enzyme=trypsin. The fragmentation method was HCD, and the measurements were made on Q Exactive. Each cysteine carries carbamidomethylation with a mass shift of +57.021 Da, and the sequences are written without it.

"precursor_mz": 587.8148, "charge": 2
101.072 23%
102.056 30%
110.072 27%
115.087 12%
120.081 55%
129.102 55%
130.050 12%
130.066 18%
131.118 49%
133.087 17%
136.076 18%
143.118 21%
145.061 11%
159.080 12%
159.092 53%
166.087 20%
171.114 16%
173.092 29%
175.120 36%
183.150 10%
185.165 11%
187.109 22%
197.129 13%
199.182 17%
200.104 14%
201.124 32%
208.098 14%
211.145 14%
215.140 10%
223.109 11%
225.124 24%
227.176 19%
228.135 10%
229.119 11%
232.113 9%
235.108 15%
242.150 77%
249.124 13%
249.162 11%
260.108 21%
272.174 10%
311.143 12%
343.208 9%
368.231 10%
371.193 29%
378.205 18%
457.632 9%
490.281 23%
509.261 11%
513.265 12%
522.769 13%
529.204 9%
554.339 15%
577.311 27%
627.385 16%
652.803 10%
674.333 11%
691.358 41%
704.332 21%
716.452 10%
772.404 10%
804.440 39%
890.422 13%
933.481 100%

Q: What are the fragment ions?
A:
y1 +R: 175.120
y4 +PAF: 490.281
y5 +S: 577.311
y6 +N: 691.358
y7 +L: 804.440
y8 +E: 933.481
b2 +LQ: 242.150
b3 +E: 371.193
y6-NH3: 674.333
y9-NH3++: 522.769
b2-NH3: 225.124
immonium Q: 101.072
immonium E: 102.056
immonium F: 120.081

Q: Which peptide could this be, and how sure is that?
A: LQELNSPAFR
How sure: 99%

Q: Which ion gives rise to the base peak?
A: Ion: y8. m/z: 933.481. Corresponds to the last 8 residues (ELNSPAFR), charge 1+.